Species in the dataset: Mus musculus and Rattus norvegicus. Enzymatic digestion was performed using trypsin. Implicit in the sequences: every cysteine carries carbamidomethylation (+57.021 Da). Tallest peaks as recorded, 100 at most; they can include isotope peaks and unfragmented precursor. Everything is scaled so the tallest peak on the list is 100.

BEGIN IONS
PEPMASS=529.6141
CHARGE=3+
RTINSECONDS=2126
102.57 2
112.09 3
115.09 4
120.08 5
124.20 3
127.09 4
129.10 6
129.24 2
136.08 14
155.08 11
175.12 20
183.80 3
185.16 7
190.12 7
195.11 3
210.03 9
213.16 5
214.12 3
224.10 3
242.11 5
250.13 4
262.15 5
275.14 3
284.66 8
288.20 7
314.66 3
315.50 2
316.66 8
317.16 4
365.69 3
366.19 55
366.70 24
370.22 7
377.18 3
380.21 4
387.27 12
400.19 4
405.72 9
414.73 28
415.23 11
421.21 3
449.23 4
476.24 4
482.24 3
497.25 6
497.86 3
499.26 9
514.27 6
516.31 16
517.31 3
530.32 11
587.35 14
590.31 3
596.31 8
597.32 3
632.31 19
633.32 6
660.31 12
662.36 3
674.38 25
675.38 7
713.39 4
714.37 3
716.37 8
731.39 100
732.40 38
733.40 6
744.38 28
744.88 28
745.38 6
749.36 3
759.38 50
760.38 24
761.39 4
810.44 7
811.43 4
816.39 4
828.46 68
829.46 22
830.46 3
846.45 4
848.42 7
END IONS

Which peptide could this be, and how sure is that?
VGGREPYPGSAEVIR
P(correct): 0.99

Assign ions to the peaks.
y8 828.46, b7 759.38, y14²⁺ 13C 744.88, y14²⁺ 744.38, y8²⁺ 414.73, y6 674.38, b7 13C 760.38, y8 13C 829.46, y1 175.12, y4 516.31, Y immonium 136.08, y5 587.35, y3 387.27, y8²⁺ 13C 415.23, PG internal 155.08, y8-H2O²⁺ 405.72, b5 499.26, b6 596.31, VI-CO internal 185.16, y8-H2O 810.44, b4 370.22, y6 13C 675.38, y2 288.20, y14²⁺ 13C2 745.38, a2 129.10, VI internal 213.16, PGS internal 242.11, GGRE internal 400.19, y7-H2O 713.39, y8-NH3 811.43, b5²⁺ 250.13, PG-CO internal 127.09, b7 13C2 761.39, PGS-H2O internal 224.10, y4 13C 517.31, b6 13C 597.32, b5-NH3 482.24, b3 214.12, R-NH3 immonium 112.09

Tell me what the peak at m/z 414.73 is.
The annotation at m/z 414.73 is y8²⁺, which stands for the last 8 residues (PGSAEVIR), charge 2+.

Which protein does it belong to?
Neurexin-1 (Nrxn1, Q9CS84, Mus musculus), residues 1418 to 1432 (other genes whose proteins hold it: 1).